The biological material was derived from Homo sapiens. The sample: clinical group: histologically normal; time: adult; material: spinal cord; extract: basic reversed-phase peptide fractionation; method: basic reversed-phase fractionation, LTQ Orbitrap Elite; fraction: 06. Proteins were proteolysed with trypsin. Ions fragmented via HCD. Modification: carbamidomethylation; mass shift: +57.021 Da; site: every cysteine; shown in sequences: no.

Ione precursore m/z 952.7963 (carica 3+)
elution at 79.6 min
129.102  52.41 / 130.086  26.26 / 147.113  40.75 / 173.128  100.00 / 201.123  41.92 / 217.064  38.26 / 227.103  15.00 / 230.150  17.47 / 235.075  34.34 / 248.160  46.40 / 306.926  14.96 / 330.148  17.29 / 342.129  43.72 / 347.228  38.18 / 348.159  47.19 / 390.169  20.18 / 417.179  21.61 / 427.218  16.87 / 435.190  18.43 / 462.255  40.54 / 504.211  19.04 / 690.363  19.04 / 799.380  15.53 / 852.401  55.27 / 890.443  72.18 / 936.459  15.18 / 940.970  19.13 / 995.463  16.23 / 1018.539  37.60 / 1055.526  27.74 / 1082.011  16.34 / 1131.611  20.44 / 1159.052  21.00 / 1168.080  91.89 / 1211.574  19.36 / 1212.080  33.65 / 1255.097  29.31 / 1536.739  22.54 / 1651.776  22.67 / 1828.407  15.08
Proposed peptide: SLM(+15.99)SSPEDLTKDFEELKAEEVDVTK (0.99)
PTMs: oxidation on M3 | Calculated mass: 2855.3634 Da | Share of listed intensity explained: 80% | Protein's organism: Homo sapiens | Measured neutral mass: 2855.367 Da | Residues whose order the peaks leave open: S1-L2, P6-L9, T10-K11, D12-E15, A18-E19, E20-V21
Assignments:
129.102  52.41 y1-18 / 130.086  26.26 y1-17 / 147.113  40.75 y1 / 173.128  100.00 a2 / 201.123  41.92 b2 / 217.064  38.26 int(M(+15.99)S-18) / 227.103  15.00 int(PE) / 230.150  17.47 y2-18 / 235.075  34.34 int(M(+15.99)S) / 248.160  46.40 y2 / 306.926  14.96 n/a / 330.148  17.29 b3-18 / 342.129  43.72 int(PED) / 347.228  38.18 y3 / 348.159  47.19 b3 / 390.169  20.18 n/a / 417.179  21.61 b4-18 / 427.218  16.87 n/a / 435.190  18.43 b4 / 462.255  40.54 y4 / 504.211  19.04 b5-18 / 690.363  19.04 y6 / 799.380  15.53 n/a / 852.401  55.27 n/a / 890.443  72.18 y8 / 936.459  15.18 n/a / 940.970  19.13 y16^2 / 995.463  16.23 n/a / 1018.539  37.60 y9 / 1055.526  27.74 n/a / 1082.011  16.34 n/a / 1131.611  20.44 y10 / 1159.052  21.00 n/a / 1168.080  91.89 y20^2 / 1211.574  19.36 y21^2 / 1212.080  33.65 y21^2 isotope / 1255.097  29.31 y22^2 / 1536.739  22.54 n/a / 1651.776  22.67 y14 / 1828.407  15.08 n/a